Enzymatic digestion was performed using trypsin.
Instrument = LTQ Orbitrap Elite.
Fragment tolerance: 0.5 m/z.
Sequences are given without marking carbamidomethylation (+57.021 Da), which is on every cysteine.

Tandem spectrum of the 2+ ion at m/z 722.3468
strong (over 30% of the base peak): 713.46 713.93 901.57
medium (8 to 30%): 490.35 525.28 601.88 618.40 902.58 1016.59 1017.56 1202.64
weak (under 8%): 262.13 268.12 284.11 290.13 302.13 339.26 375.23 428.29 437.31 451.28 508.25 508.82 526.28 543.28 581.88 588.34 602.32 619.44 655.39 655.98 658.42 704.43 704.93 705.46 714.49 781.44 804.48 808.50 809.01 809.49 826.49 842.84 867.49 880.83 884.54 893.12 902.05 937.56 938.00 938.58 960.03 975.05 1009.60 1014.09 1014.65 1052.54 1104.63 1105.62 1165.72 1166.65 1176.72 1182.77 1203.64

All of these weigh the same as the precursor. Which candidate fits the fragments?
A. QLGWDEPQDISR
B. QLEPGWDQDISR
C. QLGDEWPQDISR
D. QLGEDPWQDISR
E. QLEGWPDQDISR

QLGEDPWQDISR, option D. Matching b and y ions: 9 for A, 10 for B, 12 for C, 16 for D and 12 for E.

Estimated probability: 99%
Peak assignments: 262.13: y2+ | 375.23: y3+ | 428.29: b4+ | 451.28: y7++ | 490.35: y4+ | 508.82: y8++ | 525.28: b5-H2O+ | 543.28: b5+ | 601.88: y10++ | 618.40: y5+ | 619.44: y5+ isotope | 658.42: y11++ | 713.46: prec-H2O++ | 804.48: y6+ | 808.50: b7-H2O+ | 809.49: b7-NH3+ | 826.49: b7+ | 884.54: y7-NH3+ | 901.57: y7+ | 937.56: b8-NH3+ | 1016.59: y8+ | 1017.56: y8+ isotope | 1052.54: b9-NH3+ | 1202.64: y10+ | 1203.64: y10+ isotope